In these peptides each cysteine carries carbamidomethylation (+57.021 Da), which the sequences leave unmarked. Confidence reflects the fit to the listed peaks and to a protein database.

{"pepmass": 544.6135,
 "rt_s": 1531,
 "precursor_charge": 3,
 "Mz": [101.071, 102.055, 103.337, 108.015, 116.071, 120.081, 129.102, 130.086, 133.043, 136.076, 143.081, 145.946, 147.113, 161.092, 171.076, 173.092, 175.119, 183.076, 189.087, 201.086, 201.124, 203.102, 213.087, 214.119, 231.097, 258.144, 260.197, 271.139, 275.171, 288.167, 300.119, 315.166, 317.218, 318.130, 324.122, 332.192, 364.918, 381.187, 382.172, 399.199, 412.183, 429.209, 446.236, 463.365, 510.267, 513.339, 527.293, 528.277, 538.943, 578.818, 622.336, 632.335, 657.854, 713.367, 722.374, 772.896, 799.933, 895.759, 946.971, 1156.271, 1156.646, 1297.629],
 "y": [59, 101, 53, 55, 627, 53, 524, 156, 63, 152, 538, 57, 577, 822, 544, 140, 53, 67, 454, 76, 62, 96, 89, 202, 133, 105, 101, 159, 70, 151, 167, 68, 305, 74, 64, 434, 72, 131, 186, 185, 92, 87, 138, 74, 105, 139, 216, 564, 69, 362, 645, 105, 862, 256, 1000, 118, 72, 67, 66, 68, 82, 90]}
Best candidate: STEASPSRDTSPVGLK [confident, 99%]
Modified residues: none | Formula: C67H114N20O27 | Calculated monoisotopic mass: 1630.8162 Da | Precursor error: +1.5 ppm | Backbone bonds with an ion: 9 of 15 | Protein: Voltage-dependent calcium channel gamma-4 subunit (CACNG4, A0A4X1SUR3) | Position in protein: 249-264 | Neutral mass: 1630.819 Da | Order taken from the database: P6-S11, P12-V13
Ion assignments: 147.113 y(1) | 260.197 y(2) | 317.218 y(3) | 513.339 y(5) | 578.818 y(11) 2+ | 622.336 y(12) 2+ | 657.854 y(13) 2+ | 722.374 y(14) 2+ | 772.896 y(15) 2+ | 189.087 b(2) | 318.130 b(3) | 129.102 y(1)-H2O | 130.086 y(1)-NH3 | 713.367 y(14)-H2O 2+ | 171.076 b(2)-H2O | 300.119 b(3)-H2O | 161.092 a(2) | 538.943 p-NH3 3+ | 173.092 int EA-CO | 183.076 int EA-H2O | 201.086 int EA | 203.102 int TE-CO | 213.087 int TE-H2O | 231.097 int TE | 102.055 imm(E)

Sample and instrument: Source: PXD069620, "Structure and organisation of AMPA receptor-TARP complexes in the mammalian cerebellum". The sample comes from Sus scrofa domesticus. Recorded for this sample: material: cerebellar synaptosome AMPA receptor complexes; treatment: GluA4 nanobody (Nb74) pull-down. The digestion used trypsin. These are HCD spectra acquired on Q Exactive Plus.